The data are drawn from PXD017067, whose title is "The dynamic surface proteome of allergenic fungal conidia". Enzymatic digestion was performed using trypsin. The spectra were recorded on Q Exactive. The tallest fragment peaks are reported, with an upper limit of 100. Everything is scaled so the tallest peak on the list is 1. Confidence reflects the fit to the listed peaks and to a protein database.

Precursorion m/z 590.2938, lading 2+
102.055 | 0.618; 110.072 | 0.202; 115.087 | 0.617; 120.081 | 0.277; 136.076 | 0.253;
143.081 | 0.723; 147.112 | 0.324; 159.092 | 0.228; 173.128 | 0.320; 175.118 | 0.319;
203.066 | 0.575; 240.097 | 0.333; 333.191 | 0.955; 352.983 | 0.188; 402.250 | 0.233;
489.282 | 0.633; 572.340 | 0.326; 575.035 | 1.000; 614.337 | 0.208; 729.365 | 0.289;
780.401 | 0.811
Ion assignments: 147.11 y1, 333.19 y2, 489.28 y4, 780.40 y7, 143.08 b2, 115.09 a2, 102.06 Imm-E, 120.08 Imm-F, 159.09 Imm-W
Rank 1: AAEQGSFGVWK
Reliability: 0.99
PTMs: none
Elemental formula: C54H78N14O16
Calculated mass: 1178.5720 Da
Mass error: +0.9 ppm
Bonds covered: 5 of 10